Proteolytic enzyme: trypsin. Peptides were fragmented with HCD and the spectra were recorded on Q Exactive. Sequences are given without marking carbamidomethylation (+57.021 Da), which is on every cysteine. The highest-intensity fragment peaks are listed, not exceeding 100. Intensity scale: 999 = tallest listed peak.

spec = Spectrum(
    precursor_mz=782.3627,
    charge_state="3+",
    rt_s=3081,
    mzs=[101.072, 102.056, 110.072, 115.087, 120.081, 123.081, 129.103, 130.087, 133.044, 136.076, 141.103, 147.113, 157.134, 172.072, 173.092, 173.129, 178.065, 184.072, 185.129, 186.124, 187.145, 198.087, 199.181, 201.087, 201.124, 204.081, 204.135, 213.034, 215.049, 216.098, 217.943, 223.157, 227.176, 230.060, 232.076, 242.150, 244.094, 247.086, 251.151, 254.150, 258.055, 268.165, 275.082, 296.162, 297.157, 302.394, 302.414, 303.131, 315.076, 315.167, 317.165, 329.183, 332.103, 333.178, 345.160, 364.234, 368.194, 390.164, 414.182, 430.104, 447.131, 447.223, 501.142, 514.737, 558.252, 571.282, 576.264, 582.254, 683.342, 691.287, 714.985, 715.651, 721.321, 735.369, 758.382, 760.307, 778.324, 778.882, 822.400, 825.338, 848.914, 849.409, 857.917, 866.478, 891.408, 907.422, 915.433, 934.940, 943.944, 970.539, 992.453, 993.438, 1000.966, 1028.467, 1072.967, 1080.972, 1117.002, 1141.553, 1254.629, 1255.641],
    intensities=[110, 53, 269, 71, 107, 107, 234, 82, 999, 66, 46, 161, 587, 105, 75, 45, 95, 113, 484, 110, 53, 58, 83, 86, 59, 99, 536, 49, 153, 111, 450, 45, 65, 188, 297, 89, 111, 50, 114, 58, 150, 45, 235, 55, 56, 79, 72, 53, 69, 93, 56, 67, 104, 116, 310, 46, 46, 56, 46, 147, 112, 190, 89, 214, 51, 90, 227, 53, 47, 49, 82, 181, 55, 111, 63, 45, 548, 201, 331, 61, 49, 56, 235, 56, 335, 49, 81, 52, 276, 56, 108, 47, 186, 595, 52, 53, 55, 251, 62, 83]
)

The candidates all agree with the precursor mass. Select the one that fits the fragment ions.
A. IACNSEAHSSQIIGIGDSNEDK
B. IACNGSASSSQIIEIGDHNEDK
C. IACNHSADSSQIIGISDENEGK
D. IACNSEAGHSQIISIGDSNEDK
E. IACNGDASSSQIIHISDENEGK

E

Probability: 0.99
Assignments:
y1	147.113
y2	204.135
y3	333.178
y4	447.223
y5	576.264
y6	691.287
y7	778.324
y8	891.408
y9	1028.467
y9²⁺	514.737
y10	1141.553
y10²⁺	571.282
y11	1254.629
y13²⁺	735.369
y14²⁺	778.882
y15²⁺	822.400
y16²⁺	857.917
y17²⁺	915.433
y18²⁺	943.944
y19²⁺	1000.966
y20²⁺	1080.972
b2	185.129
b3	345.160
y1-H2O	129.103
y1-NH3	130.087
y2-H2O	186.124
y3-H2O	315.167
y5-H2O	558.252
y7-H2O	760.307
y12-NH3²⁺	683.342
y16-H2O²⁺	848.914
y16-NH3²⁺	849.409
y18-H2O²⁺	934.940
y19-NH3²⁺	992.453
a2	157.134
a3	317.165
internal NG	172.072
internal IS-CO	173.129
internal SQ-H2O	198.087
internal II-CO	199.181
internal IS	201.124
internal AC-CO	204.081
internal SQ	216.098
internal IH-CO	223.157
internal II	227.176
internal AC	232.076
internal QI	242.150
internal EN	244.094
internal CN-CO	247.086
internal IH	251.151
internal CN	275.082
internal SSQ	303.131
internal SQI	329.183
internal CNG	332.103
internal IIH	364.234
internal SSSQ	390.164
internal CNGD	447.131
Imm-Q	101.072
Imm-E	102.056
Imm-H	110.072
Imm-C(cam)	133.044
y11 M+1	1255.641